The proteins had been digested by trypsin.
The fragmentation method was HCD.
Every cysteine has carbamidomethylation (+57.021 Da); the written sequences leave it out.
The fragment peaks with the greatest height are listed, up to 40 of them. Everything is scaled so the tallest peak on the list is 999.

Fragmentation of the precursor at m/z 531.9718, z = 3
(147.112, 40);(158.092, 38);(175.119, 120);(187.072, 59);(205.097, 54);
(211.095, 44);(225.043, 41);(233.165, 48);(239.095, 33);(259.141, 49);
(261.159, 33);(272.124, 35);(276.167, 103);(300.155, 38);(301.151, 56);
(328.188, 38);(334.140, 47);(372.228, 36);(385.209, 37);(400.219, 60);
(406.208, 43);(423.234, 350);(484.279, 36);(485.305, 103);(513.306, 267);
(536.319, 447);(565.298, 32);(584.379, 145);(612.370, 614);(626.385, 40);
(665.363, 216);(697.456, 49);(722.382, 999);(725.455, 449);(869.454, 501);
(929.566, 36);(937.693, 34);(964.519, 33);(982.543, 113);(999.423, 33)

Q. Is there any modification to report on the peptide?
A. The answer is no.

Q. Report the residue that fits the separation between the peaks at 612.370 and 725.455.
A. Spacing 113.085 -> leucine or isoleucine (L/I), residue mass 113.084.

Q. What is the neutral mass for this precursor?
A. The value is 1592.894 Da, the product of (m/z − 1.00728) and 3.

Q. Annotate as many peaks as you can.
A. 722.382 y6+, 612.370 b6+, 869.454 y7+, 725.455 b7+, 536.319 y4+, 423.234 y3+, 513.306 b5+, 665.363 y5+, 584.379 a6+, 175.119 y1+, 982.543 y8+, 276.167 y2+, 485.305 a5+, 400.219 b4+, 187.072 internal GE, 301.151 b3+, 205.097 internal FG, 697.456 a7+, 259.141 y2-NH3+, 233.165 internal LF-CO, 334.140 internal FGE, 406.208 y3-NH3+, 158.092 y1-NH3+, 328.188 internal DVL, 300.155 internal GEL, 385.209 internal GDVL, 272.124 internal GDV, 261.159 internal LF, 964.519 y8-H2O+

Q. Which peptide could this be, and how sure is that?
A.
* KGDVLVLFGELFTR (very high, 99%)

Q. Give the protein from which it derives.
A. Uncharacterized protein (B9G79_07285, A0A1Z3ND90, Bdellovibrio bacteriovorus), residues 18 to 31.

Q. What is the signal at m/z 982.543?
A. The annotation at m/z 982.543 is y8+, which stands for the last 8 residues (LFGELFTR), charge 1+.

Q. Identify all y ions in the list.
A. y1, y2, y3, y4, y5, y6, y7 and y8.

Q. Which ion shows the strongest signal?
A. The peak at m/z 722.382 is y6+: the last 6 residues (GELFTR), charge 1+.